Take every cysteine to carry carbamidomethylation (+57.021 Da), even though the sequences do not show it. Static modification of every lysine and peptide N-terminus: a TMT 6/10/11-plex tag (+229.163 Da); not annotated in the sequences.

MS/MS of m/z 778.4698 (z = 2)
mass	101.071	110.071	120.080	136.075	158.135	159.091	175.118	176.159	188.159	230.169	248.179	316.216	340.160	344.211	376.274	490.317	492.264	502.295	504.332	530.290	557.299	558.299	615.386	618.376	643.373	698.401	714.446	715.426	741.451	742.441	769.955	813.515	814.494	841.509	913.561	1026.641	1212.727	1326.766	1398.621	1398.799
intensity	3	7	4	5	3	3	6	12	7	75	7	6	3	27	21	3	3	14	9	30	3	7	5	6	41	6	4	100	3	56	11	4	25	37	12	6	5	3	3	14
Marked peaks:
  101.071 imm(Q)
  159.091 imm(W)
  230.169 cleaved tag
  316.216 a1
  340.160 internal-PNQ
  344.211 b1
  376.274 y1
  502.295 a2
  504.332 y2
  530.290 b2
  618.376 y3
  643.373 b3
  698.401 y4-NH3
  714.446 a4
  715.426 y4
  742.441 b4
  769.955 precursor-NH3^2
  813.515 a5
  814.494 y5
  841.509 b5
  913.561 y6
  1026.641 y7
  1212.727 y8
Top candidate: NWLVVPNQK
Posterior probability: 0.99
Modifications: only the fixed ones | Matched intensity: 84% | Source protein: ATP synthase mitochondrial F1 complex assembly factor 2 (NEMVEDRAFT_v1g114659, A7SDZ9) | Residues: 33-41 | Precursor neutral mass: 1554.925 Da | Residues the ladder does not order: none

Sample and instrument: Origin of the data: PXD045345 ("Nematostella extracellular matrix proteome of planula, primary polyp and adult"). Organism of origin: Nematostella vectensis. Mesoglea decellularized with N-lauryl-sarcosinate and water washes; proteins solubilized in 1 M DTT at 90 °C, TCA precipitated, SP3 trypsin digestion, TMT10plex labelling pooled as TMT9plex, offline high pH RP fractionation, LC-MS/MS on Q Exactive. Sample details: material: decellularized mesoglea (extracellular matrix). For digestion, trypsin was used. Note that the instrument was Q Exactive.